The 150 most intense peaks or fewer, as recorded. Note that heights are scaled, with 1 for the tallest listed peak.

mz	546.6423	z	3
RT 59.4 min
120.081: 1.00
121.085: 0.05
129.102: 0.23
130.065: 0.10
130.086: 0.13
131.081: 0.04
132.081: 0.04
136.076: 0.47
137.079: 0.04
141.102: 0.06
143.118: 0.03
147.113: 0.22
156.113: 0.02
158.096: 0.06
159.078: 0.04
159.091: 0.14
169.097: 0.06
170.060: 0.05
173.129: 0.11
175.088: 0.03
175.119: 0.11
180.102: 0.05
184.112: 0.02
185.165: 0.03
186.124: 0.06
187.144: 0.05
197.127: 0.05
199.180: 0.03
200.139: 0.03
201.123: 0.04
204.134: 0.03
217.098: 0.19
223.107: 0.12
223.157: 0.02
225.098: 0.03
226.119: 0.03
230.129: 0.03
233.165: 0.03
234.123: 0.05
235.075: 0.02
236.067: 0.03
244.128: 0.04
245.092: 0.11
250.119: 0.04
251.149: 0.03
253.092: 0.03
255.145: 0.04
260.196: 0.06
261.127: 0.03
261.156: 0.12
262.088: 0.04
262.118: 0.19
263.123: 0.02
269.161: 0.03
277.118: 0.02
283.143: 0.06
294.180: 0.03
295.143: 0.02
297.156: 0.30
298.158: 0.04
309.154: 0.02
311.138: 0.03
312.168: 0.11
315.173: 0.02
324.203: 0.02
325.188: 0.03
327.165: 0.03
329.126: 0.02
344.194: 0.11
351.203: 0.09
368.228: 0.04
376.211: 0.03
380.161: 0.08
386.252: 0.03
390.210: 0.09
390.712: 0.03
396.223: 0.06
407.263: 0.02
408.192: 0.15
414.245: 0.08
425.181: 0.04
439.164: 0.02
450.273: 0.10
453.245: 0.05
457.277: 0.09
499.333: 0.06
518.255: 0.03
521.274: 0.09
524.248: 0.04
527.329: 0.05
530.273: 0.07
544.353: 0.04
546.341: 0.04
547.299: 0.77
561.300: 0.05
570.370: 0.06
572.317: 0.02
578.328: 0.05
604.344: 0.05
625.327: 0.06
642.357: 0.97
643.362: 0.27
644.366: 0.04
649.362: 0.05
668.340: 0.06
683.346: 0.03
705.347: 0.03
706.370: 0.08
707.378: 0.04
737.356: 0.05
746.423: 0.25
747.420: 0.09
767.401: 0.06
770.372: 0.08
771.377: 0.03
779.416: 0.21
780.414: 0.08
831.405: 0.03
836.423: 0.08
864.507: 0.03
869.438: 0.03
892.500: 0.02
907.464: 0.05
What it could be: {"RGTVIDHIPAQVGFK": "99%"}
PTMs: none; Formula: C74H120N22O20; Precursor mass error: +0.1 ppm; Bonds covered: 12 of 14; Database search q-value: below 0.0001; Source protein: Aspartate carbamoyltransferase regulatory chain (pyrI, B4F2M1); Species: Proteus mirabilis; Neutral mass: 1636.905 Da; Residues the ladder does not order: R1-T3
Ion assignments: [(120.081, "imm(F)"), (121.085, "imm(F) M+1"), (129.102, "y(1)-H2O"), (130.086, "y(1)-NH3"), (147.113, "y(1)"), (294.180, "y(2)"), (297.156, "PAQ internal"), (298.158, "PAQ internal M+1"), (315.173, "b(3)"), (325.188, "y(6)++"), (351.203, "y(3)"), (386.252, "a(4)"), (390.210, "b(7)++"), (390.712, "b(7)++ M+1"), (396.223, "PAQV internal"), (414.245, "b(4)"), (450.273, "y(4)"), (453.245, "PAQVG internal"), (499.333, "a(5)"), (527.329, "b(5)"), (561.300, "y(5)-NH3"), (578.328, "y(5)"), (625.327, "b(6)-NH3"), (642.357, "b(6)"), (643.362, "b(6) M+1"), (644.366, "b(6) M+2"), (649.362, "y(6)"), (746.423, "y(7)"), (747.420, "y(7) M+1"), (779.416, "b(7)"), (780.414, "b(7) M+1"), (864.507, "a(8)"), (892.500, "b(8)")]

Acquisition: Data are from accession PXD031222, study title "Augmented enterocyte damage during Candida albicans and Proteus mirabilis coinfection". Species in the dataset: Candida albicans and Proteus mirabilis HI4320. The sample: strain: HI4320; medium: KBM cell culture medium; treatment: none (unconditioned medium); time: 5 h. Proteins were subjected to digestion with trypsin. Spectrometer: Q Exactive HF.